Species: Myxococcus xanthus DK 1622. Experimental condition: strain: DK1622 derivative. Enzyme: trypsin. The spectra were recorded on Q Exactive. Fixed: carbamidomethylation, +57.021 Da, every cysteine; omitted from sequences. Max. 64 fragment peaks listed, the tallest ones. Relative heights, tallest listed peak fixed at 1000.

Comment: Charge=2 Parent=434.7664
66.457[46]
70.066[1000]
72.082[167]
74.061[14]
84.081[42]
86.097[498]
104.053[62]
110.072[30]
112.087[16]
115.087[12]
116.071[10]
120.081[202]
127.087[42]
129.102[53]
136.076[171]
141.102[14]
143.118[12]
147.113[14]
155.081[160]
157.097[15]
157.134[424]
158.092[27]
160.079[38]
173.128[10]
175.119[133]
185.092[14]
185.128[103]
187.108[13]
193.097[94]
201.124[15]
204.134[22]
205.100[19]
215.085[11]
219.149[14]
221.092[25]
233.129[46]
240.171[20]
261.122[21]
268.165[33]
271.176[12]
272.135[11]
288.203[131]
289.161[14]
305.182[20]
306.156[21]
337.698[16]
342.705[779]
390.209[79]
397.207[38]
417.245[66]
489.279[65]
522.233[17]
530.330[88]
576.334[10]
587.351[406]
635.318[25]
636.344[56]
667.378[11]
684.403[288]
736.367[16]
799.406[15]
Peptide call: ALPGIELR
Estimated confidence: 98%
Mods: none
Theoretical neutral mass: 867.5178 Da
Precursor error: +0.5 ppm
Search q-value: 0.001
Residues whose order the peaks leave open: A1-L2
Assignments: 175.119 [y1]; 288.203 [y2]; 417.245 [y3]; 530.330 [y4]; 587.351 [y5]; 684.403 [y6]; 342.705 [y6++]; 185.128 [b2]; 158.092 [y1-NH3]; 271.176 [y2-NH3]; 667.378 [y6-NH3]; 157.134 [a2]; 127.087 [int(PG-CO)]; 155.081 [int(PG)]; 268.165 [int(LPG)]; 397.207 [int(PGIE)]; 70.066 [P immonium]; 86.097 [L/I immonium]; 112.087 [R-NH3 immonium]